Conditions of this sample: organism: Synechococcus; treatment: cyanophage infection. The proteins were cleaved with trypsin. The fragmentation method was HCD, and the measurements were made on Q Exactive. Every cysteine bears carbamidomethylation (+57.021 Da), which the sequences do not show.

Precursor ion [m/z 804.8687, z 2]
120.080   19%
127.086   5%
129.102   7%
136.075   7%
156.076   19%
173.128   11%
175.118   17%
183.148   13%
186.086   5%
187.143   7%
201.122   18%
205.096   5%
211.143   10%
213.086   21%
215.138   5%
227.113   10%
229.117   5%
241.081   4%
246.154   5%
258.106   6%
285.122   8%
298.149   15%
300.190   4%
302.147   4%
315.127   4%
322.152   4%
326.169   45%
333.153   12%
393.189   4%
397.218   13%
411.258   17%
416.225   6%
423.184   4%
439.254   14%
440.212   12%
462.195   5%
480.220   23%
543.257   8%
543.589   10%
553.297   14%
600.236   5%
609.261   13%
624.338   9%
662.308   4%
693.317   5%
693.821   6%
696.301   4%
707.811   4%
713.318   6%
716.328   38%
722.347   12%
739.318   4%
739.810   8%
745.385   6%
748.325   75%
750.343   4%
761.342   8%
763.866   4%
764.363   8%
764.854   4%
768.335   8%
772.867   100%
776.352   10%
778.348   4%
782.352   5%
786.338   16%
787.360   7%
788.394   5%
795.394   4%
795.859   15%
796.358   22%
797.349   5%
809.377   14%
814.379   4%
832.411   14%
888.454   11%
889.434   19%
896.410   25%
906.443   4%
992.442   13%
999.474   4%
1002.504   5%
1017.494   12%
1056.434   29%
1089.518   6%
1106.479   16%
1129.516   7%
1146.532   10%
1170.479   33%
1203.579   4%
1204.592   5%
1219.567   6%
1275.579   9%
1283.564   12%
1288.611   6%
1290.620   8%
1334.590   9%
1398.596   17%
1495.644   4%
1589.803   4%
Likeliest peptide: LPDLNCTSVESAM(+15.99)R 99%
Mods: oxidation on M13 | Chemical formula: C64H109N19O25S2 | Error: -3.4 ppm | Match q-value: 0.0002 | Residues whose order the peaks leave open: S8-V9
Labelled peaks: y(1) = 175.12, a(2) = 183.15, b(2) = 211.14, y(2) = 322.15, b(3) = 326.17, y(3) = 393.19, a(4) = 411.26, y(4)-CH4SO = 416.23, b(4) = 439.25, internal-PDLN = 440.21, y(4) = 480.22, b(5) = 553.30, y(5) = 609.26, b(6)-NH3 = 696.30, b(6) = 713.32, y(13)-CH4SO²⁺ = 716.33, y(13)-H2O²⁺ = 739.32, y(13)-NH3²⁺ = 739.81, y(13)²⁺ = 748.33, precursor-CH4SO²⁺ = 772.87, precursor-H2O²⁺ = 795.86, precursor-NH3²⁺ = 796.36, b(7)-NH3 = 797.35, b(7) = 814.38, y(8)-CH4SO = 832.41, y(8) = 896.41, y(9)-CH4SO = 992.44, y(9) = 1056.43, y(10)-CH4SO = 1106.48, b(10) = 1129.52, y(10) = 1170.48, y(11)-CH4SO = 1219.57, y(11) = 1283.56, y(12)-CH4SO = 1334.59, y(12) = 1398.60, y(13) = 1495.64